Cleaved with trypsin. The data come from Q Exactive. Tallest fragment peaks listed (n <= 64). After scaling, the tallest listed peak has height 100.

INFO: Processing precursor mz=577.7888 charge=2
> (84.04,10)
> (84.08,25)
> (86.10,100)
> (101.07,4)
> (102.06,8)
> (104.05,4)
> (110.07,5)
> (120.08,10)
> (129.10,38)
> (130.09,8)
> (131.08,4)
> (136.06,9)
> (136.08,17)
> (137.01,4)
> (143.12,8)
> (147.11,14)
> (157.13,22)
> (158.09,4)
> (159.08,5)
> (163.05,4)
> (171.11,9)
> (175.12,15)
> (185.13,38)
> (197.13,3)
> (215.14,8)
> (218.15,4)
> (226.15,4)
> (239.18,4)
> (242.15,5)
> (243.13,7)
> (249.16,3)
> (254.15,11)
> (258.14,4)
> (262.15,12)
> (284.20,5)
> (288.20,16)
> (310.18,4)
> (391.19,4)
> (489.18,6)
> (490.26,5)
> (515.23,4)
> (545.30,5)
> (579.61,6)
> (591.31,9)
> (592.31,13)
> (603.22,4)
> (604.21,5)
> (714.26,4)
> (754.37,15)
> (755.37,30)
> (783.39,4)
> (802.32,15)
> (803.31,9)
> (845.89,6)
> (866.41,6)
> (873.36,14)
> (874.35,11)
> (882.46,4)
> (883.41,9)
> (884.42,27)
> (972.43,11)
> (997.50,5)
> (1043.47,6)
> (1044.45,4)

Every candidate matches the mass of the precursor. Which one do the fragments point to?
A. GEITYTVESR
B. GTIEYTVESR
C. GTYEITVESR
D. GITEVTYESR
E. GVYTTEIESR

GTIEYTVESR (B).

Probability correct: 0.99
Assigned peaks: 84.04 -> E-H2O immonium, 86.10 -> L/I immonium, 102.06 -> E immonium, 131.08 -> a2, 136.08 -> Y immonium, 158.09 -> y1-NH3, 159.08 -> b2, 175.12 -> y1, 254.15 -> b3-H2O, 262.15 -> y2, 391.19 -> y3, 490.26 -> y4, 591.31 -> y5, 754.37 -> y6, 883.41 -> y7